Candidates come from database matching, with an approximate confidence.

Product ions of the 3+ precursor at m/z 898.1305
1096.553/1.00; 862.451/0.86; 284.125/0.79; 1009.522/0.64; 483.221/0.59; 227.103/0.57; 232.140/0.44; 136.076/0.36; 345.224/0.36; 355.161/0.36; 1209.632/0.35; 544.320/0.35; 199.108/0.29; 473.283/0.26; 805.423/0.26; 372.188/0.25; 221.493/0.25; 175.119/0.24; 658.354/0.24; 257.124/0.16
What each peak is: 175.119 = y1 +R, 232.140 = y2 +G, 345.224 = y3 +L, 473.283 = y4 +Q, 544.320 = y5 +A, 862.451 = y8 +GNF, 1009.522 = y9 +F, 1096.553 = y10 +S, 1209.632 = y11 +L, 658.354 = b7-18, 199.108 = int. EP-28, 227.103 = int. EP, 257.124 = int. GAQ, 284.125 = int. PEG, 355.161 = int. PEGA, 483.221 = int. PEGAQ
Top hit: LTGGFTVEPVPEGAQLSFGNFAQLGR 0.90
Formula: C122H186N32O37
Theoretical neutral mass: 2691.3657 Da
Error: +1.5 ppm
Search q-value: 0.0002
From protein: Basement membrane-specific heparan sulfate proteoglycan core protein (HSPG2, F7DMY7)
Location: 1389-1414
Precursor neutral mass: 2691.370 Da
Order not shown by the fragments: L1-Q15, G19-F21

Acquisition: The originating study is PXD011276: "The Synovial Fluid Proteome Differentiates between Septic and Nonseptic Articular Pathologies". The specimen is from Equus caballus. Sample conditions: material: synovial fluid; health: osteochondrosis; extract: ProteoMiner low-abundance protein enrichment, on-bead tryptic digest. The protease used was trypsin. Measured on Q Exactive.